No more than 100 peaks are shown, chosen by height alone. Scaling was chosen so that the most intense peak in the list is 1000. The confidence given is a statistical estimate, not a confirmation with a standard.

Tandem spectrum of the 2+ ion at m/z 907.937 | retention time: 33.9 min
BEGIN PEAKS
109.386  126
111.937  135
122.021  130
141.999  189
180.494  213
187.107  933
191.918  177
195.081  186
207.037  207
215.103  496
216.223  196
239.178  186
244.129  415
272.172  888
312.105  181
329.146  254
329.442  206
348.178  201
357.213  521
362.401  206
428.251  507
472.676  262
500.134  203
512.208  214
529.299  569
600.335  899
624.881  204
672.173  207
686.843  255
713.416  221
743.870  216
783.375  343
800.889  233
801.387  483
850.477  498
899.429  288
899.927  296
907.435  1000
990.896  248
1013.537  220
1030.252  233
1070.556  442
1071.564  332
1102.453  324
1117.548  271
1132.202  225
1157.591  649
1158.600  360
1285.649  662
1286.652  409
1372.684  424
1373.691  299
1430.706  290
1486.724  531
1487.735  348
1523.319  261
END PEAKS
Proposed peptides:
- DVNGGSGASGYHIATALN[Ammonia-loss]K - likely
Neutral mass: 1813.859 Da
Peak labels: 187.107 is a2, 215.103 is b2, 244.129 is y2, 329.146 is b3, 357.213 is y3, 428.251 is y4, 512.208 is b6-H2O, 529.299 is y5, 600.335 is y6, 686.843 is y14++, 713.416 is y7, 743.870 is y16++, 800.889 is y17++, 850.477 is y8, 899.429 is precursor-NH3++, 899.927 is precursor-NH3++ M+1, 1013.537 is y9, 1070.556 is y10, 1071.564 is y10 M+1, 1102.453 is b12, 1157.591 is y11, 1158.600 is y11 M+1, 1285.649 is y13, 1286.652 is y13 M+1, 1372.684 is y14, 1373.691 is y14 M+1, 1486.724 is y16, 1487.735 is y16 M+1

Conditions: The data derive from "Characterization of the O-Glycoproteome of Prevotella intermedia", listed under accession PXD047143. The biological source of the sample is Prevotella intermedia ATCC 25611 = DSM 20706. Sample conditions: strain: ATCC 25611. The protease here was trypsin. The mass spectrometer used for acquisition was Orbitrap Fusion Lumos.